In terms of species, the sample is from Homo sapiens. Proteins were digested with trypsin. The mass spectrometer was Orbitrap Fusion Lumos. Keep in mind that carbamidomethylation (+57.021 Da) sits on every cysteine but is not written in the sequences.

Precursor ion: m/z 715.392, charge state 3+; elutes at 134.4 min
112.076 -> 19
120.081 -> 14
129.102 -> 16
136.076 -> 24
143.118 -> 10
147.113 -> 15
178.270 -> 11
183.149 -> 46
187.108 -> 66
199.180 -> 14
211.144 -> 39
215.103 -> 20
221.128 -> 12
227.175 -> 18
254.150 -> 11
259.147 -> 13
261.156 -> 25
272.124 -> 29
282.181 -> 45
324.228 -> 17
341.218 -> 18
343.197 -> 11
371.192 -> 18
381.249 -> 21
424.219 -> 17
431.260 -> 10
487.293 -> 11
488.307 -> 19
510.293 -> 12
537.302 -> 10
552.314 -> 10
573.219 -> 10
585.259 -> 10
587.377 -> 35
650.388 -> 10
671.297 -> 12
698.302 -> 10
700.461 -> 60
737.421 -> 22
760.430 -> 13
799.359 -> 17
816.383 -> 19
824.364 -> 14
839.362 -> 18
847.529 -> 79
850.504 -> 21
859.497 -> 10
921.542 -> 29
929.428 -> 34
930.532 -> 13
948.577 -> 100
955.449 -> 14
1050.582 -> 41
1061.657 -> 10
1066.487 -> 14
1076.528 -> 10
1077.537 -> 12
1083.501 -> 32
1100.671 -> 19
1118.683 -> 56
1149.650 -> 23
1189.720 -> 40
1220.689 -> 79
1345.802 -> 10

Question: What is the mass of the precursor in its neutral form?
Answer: First m/z − 1.00728, then × 3: 2143.154 Da.

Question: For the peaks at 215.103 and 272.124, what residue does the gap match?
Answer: Delta = 57.021; match: glycine (G) (residue mass 57.021).

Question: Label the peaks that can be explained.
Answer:
- y1, 147.113
- y4, 488.307
- y5, 587.377
- y6, 700.461
- y7, 847.529
- y8, 948.577
- y9, 1061.657
- y10, 1118.683
- y11, 1189.720
- y12, 1345.802
- b2, 215.103
- b3, 272.124
- b4, 371.192
- b7, 671.297
- b9, 799.359
- b10, 955.449
- b12, 1083.501
- y1-H2O, 129.102
- y10-H2O, 1100.671
- b12-NH3, 1066.487
- a2, 187.108
- a4, 343.197
- internal-LI-CO, 199.180
- internal-LI, 227.175
- immonium F, 120.081

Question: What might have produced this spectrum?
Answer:
  DVGVDNAGAK(fo)AGLTFLVDLIK | highly likely, 90%

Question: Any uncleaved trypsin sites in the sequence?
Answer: No missed cleavages.

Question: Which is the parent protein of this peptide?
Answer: Maltose/maltodextrin-binding periplasmic protein (malE, P0AEX9, Escherichia coli), residues 206 to 226.

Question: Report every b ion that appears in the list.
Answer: b2, b3, b4, b7, b9, b10 and b12.